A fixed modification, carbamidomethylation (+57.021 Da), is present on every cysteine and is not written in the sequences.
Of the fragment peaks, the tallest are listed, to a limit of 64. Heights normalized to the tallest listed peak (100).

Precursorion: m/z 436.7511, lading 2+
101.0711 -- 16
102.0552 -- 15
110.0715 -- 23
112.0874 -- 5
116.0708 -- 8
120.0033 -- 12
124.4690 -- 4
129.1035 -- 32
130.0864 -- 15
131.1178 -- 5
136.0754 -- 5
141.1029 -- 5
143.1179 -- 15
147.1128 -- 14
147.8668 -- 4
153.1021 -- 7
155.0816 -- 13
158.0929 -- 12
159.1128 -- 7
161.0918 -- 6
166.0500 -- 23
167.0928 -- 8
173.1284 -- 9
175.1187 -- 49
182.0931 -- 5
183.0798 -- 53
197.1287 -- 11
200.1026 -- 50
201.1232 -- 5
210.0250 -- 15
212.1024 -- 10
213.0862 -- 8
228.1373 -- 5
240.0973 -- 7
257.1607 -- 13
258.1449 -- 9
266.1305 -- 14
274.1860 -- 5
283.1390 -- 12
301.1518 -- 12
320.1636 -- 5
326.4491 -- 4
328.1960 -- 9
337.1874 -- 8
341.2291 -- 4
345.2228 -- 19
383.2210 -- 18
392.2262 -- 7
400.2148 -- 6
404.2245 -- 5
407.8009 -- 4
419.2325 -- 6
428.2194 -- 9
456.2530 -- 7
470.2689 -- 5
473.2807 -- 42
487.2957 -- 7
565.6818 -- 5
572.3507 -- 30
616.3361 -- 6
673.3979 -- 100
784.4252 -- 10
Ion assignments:
| m/z | ion |
|---|---|
| 175.12 | y1 +R |
| 274.19 | y2 +V |
| 345.22 | y3 +A |
| 473.28 | y4 +Q |
| 572.35 | y5 +V |
| 673.40 | y6 +T |
| 200.10 | b2 +AQ |
| 301.15 | b3 +T |
| 400.21 | b4 +V |
| 158.09 | y1-NH3 |
| 257.16 | y2-NH3 |
| 328.20 | y3-NH3 |
| 456.25 | y4-NH3 |
| 784.43 | y7-NH3 |
| 392.23 | y7-H2O++ |
| 182.09 | b2-H2O |
| 183.08 | b2-NH3 |
| 283.14 | b3-H2O |
| 173.13 | internal TV-CO |
| 201.12 | internal TV |
| 101.07 | imm. Q |
| 112.09 | imm. R-NH3 |
Candidates, best first: {"AQTVQAVR": "99%"}
Elemental formula: C36H65N13O12; Calculated mass: 871.4876 Da; Explained intensity: 55%; Backbone bonds with an ion: 6 of 7; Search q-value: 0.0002; Order taken from the database: A1-Q2

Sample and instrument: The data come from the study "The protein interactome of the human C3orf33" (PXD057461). Source organism: Homo sapiens. Recorded for this sample: strain: U2OS; material: cells; genotype: stable expression of 3xFlag-tagged C3orf33; treatment: anti-Flag affinity purification; medium: DMEM high glucose with 10% FBS; extract: anti-Flag bead eluate (3xFlag peptide competition). Digestion enzyme: trypsin. These spectra were measured on Q Exactive.